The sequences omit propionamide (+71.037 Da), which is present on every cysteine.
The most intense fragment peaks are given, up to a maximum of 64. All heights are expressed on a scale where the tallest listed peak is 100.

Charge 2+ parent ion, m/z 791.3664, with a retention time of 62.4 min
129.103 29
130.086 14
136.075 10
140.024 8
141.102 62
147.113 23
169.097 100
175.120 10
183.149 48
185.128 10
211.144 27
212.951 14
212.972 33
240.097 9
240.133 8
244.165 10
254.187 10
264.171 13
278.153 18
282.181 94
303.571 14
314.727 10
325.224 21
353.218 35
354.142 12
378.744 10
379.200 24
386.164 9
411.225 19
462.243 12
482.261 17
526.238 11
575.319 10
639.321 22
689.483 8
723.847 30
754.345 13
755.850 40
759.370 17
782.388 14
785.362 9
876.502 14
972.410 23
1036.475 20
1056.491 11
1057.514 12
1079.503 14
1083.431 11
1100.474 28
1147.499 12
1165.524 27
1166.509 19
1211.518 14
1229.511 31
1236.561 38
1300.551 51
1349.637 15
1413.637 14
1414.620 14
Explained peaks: 147.113 (y1+ +K); 278.153 (y2+ +M); 379.200 (y3+ +T); 526.238 (y4+ +M[+15.9949]); 639.321 (y5+ +L); 754.345 (y6+ +D); 972.410 (y7+ +W[+31.9898]); 1100.474 (y8+ +Q); 1229.511 (y9+ +E); 1300.551 (y10+ +A); 1413.637 (y11+ +L); 755.850 (y12++ +P); 169.097 (b2+ +AP); 282.181 (b3+ +L); 353.218 (b4+ +A); 482.261 (b5+ +E); 1056.491 (b9+); 129.103 (y1-H2O+); 130.086 (y1-NH3+); 575.319 (y5-CH4SO+); 1036.475 (y8-CH4SO+); 1165.524 (y9-CH4SO+); 1211.518 (y9-H2O+); 1236.561 (y10-CH4SO+); 1349.637 (y11-CH4SO+); 723.847 (y12-CH4SO++); 264.171 (b3-H2O+); 141.102 (a2+); 254.187 (a3+); 325.224 (a4+); 759.370 (prec-CH4SO++); 183.149 (internal PL-CO); 185.128 (internal LA); 211.144 (internal PL); 411.225 (internal PLAE)
First choice: APLAEQW[+31.9898]DLM[+15.9949]TMK - probable
Formula: C68H108N16O23S2
Calculated mass: 1580.7215 Da
Cleavages seen: 12 of 12
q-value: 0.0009
Source protein: Amine oxidase [flavin-containing] B (MAOB, P56560)
Location: 137-149
Order taken from the database: none

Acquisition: Derived from Bos taurus. Experimental condition: strain: German Holstein; material: kidney cortex and medulla; medium: total mixed ration, 15% crude protein. Proteins were subjected to digestion with trypsin. The instrument was Q Exactive HF.